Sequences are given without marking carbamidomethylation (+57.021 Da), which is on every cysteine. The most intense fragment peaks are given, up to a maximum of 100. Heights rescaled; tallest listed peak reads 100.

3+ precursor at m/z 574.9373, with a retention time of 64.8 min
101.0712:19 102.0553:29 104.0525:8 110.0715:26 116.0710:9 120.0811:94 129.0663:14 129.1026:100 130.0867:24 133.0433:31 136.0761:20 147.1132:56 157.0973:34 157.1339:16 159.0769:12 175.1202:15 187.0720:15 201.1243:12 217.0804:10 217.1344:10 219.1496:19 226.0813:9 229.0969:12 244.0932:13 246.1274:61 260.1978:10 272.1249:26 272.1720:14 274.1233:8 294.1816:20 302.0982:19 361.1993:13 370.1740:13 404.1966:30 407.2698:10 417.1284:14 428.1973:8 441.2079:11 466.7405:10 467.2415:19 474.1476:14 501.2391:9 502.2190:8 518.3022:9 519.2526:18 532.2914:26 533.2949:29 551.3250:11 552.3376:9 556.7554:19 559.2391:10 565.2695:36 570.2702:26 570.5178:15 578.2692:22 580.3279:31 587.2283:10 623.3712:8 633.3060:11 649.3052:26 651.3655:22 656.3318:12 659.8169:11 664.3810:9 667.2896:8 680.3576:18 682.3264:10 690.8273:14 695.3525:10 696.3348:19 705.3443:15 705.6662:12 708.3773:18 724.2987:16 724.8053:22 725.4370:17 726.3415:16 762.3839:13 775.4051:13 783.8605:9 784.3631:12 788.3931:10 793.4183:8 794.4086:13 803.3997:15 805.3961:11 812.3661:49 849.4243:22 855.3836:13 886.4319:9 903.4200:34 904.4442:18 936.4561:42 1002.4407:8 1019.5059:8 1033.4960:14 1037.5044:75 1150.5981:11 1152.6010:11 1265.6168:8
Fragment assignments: 129.10 -> a2, 1037.50 -> y10, 812.37 -> y16 2+, 936.46 -> y9, 157.10 -> b2, 110.07 -> Imm-H, 272.12 -> b3, 649.31 -> y6, 849.42 -> y8, 578.27 -> y5, 302.10 -> internal-DAD, 519.25 -> y10 2+, 726.34 -> y14 2+, 417.13 -> internal-DADD, 690.83 -> y13 2+, 762.38 -> y7, 244.09 -> internal-GDA, 370.17 -> y3, 784.36 -> y15 2+ isotope, 1150.60 -> y11, 441.21 -> y4, 633.31 -> y12 2+, 783.86 -> y15 2+, 1019.51 -> y10-H2O, 1265.62 -> y12
Best candidate: VGDADDITSSLAHAHVD
Confidence: 99%
PTMs: none | Calculated mass: 1721.7857 Da | Share of listed intensity explained: 32% | Bonds covered: 14 of 16 | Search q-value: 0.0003 | Neutral mass: 1721.790 Da | Peptide ends: one end was not made by the enzyme | Residues whose order the peaks leave open: H15-D17

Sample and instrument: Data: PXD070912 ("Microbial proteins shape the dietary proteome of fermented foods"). Recorded for this sample: material: tempeh; extract: SDS lysate, S-Trap tryptic peptides. Cleavage enzyme: trypsin. Which instrument and fragmentation? Orbitrap Exploris 480 and HCD.